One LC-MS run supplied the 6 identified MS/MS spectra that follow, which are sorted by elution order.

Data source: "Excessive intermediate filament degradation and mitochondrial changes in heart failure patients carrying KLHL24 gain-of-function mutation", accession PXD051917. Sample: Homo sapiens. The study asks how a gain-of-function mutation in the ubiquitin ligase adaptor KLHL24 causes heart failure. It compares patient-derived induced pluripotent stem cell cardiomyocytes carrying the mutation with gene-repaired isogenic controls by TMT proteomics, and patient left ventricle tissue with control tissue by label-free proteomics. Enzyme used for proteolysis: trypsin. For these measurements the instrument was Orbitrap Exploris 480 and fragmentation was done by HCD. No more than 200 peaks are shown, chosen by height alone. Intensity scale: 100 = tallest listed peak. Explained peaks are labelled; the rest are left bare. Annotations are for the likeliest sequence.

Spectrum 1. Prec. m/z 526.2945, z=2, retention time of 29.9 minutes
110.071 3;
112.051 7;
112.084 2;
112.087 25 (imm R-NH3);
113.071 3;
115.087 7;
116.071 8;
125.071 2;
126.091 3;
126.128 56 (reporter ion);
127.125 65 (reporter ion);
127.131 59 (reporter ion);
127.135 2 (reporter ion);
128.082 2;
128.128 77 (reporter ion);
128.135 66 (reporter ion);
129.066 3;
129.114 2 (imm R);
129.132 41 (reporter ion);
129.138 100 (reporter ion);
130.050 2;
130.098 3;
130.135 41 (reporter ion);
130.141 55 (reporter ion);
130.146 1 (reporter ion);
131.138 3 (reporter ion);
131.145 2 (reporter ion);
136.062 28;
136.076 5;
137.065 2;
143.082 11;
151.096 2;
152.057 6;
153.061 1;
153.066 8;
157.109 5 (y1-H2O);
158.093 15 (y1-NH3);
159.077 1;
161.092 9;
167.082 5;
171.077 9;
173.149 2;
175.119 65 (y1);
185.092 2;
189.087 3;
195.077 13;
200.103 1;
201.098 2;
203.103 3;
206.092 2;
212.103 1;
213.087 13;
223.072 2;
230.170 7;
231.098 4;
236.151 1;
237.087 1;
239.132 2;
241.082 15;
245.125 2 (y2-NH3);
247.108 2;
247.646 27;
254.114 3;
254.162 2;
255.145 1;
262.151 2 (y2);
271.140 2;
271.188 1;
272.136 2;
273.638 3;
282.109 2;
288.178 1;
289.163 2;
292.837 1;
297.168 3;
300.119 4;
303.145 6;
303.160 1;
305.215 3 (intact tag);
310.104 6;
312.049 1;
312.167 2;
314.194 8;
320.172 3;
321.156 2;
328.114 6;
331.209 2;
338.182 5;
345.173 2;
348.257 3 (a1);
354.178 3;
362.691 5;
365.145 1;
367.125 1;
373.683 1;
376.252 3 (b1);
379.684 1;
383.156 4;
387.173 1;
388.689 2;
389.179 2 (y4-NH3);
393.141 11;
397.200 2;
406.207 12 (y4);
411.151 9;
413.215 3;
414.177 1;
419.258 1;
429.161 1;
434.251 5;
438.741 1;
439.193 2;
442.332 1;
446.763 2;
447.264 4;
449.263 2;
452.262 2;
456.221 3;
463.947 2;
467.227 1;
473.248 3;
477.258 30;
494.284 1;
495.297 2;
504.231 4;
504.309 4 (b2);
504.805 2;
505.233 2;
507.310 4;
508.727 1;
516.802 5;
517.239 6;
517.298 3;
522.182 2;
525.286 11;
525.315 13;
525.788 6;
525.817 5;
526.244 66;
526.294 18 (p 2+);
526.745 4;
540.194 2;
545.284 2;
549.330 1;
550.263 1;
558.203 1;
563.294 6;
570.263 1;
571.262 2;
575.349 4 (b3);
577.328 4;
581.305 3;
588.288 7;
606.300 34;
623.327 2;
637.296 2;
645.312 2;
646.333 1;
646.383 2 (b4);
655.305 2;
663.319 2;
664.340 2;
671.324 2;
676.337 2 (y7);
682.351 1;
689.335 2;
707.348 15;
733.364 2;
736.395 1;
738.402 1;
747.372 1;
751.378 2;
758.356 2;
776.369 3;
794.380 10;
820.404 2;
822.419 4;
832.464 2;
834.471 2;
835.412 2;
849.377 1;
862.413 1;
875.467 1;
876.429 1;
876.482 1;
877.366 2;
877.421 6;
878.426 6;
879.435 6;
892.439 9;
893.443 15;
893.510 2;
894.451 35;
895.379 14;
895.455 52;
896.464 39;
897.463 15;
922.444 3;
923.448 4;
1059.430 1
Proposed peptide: (+304.21)-AQAAGSSR
Conf.: 90%
Competing matches: n/a
Matched intensity: 45%; Organism: Homo sapiens; Precursor neutral mass: 1050.574 Da

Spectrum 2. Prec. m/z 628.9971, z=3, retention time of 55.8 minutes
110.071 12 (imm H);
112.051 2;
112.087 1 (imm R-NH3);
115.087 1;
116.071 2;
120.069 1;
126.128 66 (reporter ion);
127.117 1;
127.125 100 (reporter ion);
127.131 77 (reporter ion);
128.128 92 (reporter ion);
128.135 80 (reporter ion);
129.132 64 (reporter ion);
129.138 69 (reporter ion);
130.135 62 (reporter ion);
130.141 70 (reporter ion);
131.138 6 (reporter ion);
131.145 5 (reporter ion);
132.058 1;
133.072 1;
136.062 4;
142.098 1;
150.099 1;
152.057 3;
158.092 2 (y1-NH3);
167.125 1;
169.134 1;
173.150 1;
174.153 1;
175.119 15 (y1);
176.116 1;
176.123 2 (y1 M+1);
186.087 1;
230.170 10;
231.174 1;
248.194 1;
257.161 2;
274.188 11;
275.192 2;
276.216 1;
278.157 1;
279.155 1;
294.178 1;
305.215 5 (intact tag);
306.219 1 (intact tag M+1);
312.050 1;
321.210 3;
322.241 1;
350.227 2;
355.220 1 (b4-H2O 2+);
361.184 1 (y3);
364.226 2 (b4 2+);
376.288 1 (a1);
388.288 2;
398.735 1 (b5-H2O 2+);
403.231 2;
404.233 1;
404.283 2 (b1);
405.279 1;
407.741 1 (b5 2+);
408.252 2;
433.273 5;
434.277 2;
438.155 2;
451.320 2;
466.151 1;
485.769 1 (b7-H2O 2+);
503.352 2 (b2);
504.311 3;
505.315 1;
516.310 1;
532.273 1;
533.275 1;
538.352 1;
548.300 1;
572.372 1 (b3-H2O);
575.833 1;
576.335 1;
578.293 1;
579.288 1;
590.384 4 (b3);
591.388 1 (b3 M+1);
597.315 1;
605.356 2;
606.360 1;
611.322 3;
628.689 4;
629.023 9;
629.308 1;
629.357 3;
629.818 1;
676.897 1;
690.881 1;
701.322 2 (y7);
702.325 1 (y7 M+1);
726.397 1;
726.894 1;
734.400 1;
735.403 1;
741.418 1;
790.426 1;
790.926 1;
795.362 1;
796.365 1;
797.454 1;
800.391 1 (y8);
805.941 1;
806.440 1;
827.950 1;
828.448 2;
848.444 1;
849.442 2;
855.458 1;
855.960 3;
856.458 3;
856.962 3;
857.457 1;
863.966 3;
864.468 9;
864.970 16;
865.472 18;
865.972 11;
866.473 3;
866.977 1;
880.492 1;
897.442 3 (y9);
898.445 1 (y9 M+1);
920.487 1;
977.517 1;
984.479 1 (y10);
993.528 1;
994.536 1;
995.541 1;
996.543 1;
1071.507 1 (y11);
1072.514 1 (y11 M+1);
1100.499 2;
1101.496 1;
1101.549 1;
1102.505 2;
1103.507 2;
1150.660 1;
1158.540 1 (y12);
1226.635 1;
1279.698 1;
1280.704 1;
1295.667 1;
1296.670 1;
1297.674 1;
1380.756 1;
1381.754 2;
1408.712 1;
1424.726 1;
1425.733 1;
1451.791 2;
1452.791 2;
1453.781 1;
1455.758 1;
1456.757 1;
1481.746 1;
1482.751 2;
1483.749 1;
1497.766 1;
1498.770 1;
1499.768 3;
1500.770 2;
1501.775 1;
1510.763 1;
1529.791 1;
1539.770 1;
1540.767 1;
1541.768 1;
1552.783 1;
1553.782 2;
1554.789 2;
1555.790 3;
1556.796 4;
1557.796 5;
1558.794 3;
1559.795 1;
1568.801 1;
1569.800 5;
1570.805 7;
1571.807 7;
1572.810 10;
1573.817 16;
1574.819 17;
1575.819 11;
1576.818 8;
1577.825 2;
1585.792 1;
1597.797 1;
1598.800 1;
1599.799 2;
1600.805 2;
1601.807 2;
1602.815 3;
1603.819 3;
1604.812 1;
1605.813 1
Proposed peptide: (+304.21)-VVSHSSSPVGGPEGER
Conf.: 99%
Competing matches: n/a
Matched intensity: 66%; Organism: Homo sapiens; Precursor neutral mass: 1883.969 Da
Probable second peptide in the scan: (+304.21)-QATENAK(+304.21)EEVR (3+, m/z 628.35): y2 274.19 | y3 403.23 | b2 504.31 | y4 532.27 | b3 605.36 | b4 734.40 | b5 848.44

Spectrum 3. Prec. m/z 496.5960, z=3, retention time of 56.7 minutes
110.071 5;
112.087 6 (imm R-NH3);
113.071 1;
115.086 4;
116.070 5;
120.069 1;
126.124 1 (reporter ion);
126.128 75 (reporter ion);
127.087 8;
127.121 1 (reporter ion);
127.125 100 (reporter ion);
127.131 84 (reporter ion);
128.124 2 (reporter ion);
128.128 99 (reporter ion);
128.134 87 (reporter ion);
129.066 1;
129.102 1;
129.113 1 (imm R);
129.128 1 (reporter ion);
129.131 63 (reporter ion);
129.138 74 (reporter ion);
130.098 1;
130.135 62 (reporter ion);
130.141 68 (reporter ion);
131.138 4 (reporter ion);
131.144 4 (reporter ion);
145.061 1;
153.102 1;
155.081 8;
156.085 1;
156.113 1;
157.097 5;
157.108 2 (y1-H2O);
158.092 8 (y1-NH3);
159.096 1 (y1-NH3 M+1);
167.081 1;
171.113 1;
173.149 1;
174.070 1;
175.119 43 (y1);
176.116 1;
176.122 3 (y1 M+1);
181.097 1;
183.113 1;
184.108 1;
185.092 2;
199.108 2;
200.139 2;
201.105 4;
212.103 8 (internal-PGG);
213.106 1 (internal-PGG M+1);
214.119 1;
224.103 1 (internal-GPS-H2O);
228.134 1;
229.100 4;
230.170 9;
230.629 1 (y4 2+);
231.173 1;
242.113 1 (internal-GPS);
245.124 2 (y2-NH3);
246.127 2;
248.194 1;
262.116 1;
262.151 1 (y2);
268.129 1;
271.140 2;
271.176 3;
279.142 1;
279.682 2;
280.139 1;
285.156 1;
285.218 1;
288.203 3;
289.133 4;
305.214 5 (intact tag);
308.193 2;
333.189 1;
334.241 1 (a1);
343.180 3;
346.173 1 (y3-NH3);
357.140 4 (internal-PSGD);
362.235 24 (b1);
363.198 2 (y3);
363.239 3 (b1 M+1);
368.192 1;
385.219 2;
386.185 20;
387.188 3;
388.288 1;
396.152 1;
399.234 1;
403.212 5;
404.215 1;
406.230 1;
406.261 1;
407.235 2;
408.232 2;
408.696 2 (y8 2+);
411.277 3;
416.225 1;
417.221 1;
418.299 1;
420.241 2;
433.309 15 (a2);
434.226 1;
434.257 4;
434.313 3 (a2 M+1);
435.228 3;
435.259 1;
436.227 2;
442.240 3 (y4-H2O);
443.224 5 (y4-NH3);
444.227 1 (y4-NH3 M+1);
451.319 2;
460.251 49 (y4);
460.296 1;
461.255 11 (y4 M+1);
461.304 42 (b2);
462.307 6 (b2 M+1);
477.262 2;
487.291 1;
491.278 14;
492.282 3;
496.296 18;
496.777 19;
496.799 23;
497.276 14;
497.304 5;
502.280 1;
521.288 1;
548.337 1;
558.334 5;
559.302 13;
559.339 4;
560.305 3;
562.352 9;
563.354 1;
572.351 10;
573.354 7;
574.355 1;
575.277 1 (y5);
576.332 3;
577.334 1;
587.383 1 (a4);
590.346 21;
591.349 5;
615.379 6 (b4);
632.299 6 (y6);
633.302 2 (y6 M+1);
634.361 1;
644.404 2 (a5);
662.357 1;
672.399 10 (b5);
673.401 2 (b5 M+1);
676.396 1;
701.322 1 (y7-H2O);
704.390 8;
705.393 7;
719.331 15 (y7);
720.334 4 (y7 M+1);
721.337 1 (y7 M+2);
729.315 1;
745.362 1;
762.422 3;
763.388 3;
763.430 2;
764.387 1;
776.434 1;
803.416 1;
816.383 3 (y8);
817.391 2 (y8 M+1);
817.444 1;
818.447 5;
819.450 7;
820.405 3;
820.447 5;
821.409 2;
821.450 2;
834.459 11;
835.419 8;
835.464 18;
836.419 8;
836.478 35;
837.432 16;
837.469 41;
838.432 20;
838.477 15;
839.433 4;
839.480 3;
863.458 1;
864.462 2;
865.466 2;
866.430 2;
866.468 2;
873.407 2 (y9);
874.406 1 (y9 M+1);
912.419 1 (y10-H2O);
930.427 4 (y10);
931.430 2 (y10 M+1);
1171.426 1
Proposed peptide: (+304.21)-GVPGGPSGDPTSR
Conf.: 99%
Competing matches: n/a
Matched intensity: 64%; Organism: Homo sapiens; Precursor neutral mass: 1486.766 Da

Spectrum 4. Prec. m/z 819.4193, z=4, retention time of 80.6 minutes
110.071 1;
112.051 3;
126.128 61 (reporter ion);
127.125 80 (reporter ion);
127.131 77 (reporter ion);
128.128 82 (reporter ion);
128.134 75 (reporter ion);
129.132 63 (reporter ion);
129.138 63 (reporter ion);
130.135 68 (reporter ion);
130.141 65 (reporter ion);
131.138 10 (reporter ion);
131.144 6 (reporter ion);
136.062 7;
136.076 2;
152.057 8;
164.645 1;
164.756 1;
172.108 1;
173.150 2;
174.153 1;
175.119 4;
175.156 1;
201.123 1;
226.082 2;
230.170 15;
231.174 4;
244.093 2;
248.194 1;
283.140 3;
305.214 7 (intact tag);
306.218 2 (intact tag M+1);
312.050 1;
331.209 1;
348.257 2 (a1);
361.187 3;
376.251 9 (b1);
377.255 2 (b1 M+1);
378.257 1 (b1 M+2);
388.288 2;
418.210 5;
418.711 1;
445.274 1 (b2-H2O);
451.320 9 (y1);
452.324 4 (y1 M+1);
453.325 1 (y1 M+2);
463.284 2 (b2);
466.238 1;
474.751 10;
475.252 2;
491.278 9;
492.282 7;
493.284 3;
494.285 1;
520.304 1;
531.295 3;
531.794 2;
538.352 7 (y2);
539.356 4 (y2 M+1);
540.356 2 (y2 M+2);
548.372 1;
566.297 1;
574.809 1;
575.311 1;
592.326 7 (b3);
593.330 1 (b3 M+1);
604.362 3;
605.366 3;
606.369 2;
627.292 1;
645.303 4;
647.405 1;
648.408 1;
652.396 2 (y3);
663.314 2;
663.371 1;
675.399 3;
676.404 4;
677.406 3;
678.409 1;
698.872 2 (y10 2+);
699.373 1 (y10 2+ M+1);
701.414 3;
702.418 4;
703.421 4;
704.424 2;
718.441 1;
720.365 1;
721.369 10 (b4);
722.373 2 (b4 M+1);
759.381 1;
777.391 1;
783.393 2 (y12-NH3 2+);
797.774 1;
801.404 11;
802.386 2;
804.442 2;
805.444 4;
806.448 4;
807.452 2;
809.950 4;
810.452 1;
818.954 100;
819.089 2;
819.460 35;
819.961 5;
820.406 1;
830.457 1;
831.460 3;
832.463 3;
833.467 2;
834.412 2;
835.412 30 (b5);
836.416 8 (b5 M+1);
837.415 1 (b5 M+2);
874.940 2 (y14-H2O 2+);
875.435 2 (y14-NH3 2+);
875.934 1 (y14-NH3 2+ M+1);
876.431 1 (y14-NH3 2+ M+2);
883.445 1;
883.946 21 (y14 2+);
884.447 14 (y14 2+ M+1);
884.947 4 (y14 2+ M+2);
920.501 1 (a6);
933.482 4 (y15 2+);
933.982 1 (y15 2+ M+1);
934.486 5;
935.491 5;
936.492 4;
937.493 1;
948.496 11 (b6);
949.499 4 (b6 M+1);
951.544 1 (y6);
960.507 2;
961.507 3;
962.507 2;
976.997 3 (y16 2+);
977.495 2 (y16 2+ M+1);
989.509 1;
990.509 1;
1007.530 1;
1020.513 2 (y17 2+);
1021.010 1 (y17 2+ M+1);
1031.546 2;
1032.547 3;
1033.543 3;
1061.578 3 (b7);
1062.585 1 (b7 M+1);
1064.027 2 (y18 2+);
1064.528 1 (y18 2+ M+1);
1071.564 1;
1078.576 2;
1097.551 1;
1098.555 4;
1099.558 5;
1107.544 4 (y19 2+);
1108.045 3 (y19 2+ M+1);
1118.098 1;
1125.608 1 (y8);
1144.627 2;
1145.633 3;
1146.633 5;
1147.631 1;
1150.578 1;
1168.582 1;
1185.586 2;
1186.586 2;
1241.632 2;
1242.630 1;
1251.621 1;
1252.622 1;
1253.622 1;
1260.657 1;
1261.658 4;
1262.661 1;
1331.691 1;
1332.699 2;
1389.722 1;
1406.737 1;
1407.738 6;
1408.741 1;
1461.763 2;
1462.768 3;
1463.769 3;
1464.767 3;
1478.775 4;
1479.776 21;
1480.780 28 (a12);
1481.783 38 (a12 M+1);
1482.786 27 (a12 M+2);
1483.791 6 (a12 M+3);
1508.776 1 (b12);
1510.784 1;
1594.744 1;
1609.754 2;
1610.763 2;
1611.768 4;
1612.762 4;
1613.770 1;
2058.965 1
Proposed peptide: (+304.21)-ASEENLLSSSSVPSADRDSSPTTNSK(+304.21)
Conf.: 99%
Competing matches: n/a
Matched intensity: 66%; Organism: Homo sapiens; Precursor neutral mass: 3273.648 Da

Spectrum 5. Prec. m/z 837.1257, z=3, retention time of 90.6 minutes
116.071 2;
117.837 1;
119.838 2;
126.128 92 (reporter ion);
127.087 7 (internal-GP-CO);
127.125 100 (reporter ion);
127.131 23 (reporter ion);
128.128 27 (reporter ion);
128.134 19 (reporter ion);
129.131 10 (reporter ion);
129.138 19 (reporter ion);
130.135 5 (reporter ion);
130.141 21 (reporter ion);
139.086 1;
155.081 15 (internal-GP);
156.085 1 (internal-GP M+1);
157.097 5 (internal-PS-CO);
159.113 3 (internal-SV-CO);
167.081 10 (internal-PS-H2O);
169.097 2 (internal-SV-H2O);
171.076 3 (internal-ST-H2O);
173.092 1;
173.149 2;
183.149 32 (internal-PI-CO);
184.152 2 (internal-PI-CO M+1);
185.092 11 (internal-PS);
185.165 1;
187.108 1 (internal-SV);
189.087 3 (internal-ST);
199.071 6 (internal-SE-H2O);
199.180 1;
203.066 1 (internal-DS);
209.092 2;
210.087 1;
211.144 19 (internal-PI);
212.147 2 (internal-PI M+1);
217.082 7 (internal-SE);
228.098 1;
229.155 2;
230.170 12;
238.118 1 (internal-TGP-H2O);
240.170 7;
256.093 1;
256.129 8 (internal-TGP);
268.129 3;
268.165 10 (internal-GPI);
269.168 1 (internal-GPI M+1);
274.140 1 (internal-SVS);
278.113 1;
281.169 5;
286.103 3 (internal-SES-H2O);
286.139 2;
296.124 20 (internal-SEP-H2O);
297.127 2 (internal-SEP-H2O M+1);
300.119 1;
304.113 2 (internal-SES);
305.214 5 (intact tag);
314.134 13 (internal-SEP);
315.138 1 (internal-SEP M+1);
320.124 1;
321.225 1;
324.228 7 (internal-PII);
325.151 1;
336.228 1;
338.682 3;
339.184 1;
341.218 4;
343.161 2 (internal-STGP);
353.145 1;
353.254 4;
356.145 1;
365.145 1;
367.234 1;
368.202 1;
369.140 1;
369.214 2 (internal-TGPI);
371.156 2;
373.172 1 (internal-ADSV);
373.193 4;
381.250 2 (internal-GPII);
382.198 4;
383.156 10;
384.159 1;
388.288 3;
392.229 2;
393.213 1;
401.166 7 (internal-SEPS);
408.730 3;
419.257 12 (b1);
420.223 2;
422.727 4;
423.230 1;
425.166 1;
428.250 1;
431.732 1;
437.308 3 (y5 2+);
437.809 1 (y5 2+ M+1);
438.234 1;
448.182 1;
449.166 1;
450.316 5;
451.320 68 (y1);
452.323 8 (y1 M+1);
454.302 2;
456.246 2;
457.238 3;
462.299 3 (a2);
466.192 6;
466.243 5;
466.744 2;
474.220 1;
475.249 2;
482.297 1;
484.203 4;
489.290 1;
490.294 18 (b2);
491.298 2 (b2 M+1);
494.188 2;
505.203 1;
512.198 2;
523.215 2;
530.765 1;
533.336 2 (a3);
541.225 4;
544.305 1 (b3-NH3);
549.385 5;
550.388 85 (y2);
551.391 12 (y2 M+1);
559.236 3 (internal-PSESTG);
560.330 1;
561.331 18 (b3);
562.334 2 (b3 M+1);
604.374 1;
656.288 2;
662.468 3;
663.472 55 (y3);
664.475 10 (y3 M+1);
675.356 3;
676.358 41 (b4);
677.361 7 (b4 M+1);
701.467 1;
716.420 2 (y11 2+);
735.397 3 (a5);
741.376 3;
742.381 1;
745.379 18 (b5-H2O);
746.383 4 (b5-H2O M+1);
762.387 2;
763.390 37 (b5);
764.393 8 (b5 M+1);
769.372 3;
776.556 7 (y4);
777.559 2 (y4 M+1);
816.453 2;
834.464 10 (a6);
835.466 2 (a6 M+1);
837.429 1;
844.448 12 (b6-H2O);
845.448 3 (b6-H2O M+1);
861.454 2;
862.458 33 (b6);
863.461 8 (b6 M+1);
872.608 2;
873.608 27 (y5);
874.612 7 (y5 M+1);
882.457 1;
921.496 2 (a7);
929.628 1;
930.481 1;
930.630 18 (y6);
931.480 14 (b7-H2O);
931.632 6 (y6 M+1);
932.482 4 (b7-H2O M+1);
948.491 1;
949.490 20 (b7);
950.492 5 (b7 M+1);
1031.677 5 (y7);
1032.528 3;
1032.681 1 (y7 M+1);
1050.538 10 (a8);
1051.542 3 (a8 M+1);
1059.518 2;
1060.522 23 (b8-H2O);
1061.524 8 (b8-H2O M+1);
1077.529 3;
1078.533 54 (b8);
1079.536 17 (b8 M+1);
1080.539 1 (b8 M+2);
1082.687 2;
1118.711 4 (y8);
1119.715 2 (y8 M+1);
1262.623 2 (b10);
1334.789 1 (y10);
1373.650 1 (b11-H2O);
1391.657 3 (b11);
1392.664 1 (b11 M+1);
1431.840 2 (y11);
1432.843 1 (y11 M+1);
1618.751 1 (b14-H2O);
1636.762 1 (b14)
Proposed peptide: (+304.21)-NAADSVSEPSESTGPIIVK(+304.21)
Conf.: 99%
Competing matches: n/a
Matched intensity: 86%; Organism: Homo sapiens; Precursor neutral mass: 2508.355 Da

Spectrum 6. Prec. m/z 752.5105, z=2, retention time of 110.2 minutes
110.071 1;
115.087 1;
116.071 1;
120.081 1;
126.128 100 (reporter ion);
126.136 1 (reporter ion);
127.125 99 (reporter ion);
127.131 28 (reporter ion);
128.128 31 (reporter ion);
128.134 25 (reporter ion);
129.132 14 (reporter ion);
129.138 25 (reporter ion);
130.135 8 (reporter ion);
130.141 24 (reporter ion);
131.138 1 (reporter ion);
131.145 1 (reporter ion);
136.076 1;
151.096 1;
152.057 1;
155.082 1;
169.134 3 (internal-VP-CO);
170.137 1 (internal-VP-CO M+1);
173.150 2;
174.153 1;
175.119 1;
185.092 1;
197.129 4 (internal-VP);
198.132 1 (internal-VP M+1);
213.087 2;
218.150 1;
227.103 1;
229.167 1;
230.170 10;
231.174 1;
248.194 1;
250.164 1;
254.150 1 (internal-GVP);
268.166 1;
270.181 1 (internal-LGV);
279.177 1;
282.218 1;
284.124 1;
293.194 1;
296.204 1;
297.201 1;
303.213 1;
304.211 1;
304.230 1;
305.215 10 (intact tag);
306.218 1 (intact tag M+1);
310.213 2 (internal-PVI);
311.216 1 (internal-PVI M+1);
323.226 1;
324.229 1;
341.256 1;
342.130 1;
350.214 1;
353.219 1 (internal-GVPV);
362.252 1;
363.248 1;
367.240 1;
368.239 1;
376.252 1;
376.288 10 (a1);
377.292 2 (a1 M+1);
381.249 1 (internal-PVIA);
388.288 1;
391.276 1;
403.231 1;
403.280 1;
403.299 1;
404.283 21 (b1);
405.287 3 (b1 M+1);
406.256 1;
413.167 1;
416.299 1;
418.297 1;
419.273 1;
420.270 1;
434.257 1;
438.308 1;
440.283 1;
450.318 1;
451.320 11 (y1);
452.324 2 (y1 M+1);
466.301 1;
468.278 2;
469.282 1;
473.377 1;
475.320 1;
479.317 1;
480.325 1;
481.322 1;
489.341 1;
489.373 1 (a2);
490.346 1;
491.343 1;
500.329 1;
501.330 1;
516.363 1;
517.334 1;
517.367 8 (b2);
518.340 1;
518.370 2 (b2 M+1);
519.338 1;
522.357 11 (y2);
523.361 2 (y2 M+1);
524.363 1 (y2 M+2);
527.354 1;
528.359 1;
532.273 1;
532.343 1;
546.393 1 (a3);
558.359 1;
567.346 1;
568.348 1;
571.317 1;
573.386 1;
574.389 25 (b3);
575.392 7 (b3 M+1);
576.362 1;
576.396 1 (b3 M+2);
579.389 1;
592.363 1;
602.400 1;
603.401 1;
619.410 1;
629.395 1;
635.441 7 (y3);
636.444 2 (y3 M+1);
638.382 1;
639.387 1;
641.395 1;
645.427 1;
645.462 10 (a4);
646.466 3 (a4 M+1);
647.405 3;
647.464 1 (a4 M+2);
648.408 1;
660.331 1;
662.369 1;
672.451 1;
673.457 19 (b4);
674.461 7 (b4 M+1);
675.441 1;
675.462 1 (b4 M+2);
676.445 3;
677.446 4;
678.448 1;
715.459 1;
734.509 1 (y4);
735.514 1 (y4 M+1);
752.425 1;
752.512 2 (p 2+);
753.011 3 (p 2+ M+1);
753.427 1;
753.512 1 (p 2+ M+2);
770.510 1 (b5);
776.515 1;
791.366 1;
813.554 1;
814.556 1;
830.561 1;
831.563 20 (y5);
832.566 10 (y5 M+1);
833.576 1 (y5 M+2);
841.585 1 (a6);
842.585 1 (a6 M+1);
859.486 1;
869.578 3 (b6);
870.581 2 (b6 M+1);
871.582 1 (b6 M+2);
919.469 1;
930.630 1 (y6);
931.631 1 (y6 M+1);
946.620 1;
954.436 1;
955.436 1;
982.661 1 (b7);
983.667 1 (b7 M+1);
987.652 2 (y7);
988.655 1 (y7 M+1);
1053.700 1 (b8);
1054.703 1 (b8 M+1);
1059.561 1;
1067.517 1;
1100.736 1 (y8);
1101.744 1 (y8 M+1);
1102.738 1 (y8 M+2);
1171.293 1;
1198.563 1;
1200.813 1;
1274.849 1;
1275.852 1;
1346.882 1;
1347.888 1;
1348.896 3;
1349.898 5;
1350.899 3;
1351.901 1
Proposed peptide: (+304.21)-VLGVPVIAK(+304.21)
Conf.: 99%
Competing matches: n/a
Matched intensity: 86%; Organism: Homo sapiens; Precursor neutral mass: 1503.006 Da